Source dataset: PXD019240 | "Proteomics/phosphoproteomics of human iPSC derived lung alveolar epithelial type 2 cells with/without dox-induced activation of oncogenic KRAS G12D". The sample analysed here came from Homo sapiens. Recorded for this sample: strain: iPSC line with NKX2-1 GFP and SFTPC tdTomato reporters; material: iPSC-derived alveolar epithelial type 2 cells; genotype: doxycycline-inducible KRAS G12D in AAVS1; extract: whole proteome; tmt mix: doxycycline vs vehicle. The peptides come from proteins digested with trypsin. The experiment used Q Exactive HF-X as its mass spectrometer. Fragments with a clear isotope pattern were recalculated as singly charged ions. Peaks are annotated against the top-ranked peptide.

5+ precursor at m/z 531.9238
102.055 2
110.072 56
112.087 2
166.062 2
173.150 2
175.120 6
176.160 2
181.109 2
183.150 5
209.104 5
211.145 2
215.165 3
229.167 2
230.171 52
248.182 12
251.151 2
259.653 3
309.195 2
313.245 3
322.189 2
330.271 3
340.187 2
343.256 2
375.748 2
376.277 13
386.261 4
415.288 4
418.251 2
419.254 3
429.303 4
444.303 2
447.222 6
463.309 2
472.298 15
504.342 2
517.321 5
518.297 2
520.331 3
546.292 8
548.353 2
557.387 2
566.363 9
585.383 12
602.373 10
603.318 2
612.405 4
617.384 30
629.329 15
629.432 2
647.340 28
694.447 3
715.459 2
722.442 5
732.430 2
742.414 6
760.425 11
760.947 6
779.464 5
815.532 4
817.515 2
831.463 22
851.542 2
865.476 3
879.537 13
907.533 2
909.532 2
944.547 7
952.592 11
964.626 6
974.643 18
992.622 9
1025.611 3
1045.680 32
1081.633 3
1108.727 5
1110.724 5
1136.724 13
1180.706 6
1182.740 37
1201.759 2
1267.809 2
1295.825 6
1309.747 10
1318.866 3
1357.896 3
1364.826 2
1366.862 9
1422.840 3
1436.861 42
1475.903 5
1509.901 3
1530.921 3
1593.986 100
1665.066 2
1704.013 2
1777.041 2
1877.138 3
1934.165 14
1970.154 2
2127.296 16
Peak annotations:
ion	m/z
E immonium	102.06
H immonium	110.07
R-NH3 immonium	112.09
y1	175.12
cleaved tag	230.17
int. PIE	340.19
b1	343.26
a2	444.30
b2	472.30
a3	557.39
b3	585.38
y3-NH3	612.41
y3	629.43
a4	694.45
b4	722.44
b5	779.46
y5	815.53
y6	952.59
y7	1081.63
a6	1108.73
b6	1136.72
y8	1180.71
y9	1309.75
y10	1422.84
b9	1475.90
b11	1704.01
y12	1877.14
y13	1934.17
Likeliest peptide: (tmt)-IELHGK(tmt)PIEVEHSVPK(tmt)R (99%)
Chemical formula: C112[13C]12H206N29[15N]3O31 | Precursor mass error: -0.5 ppm | Explained intensity: 30% | Backbone bonds with an ion: 14 of 16 | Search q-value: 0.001 | Protein match: Insulin-like growth factor 2 mRNA-binding protein 3 (IGF2BP3, O00425) | Protein positions: 61-77 | Taxon: Homo sapiens | Observed mass: 2654.583 Da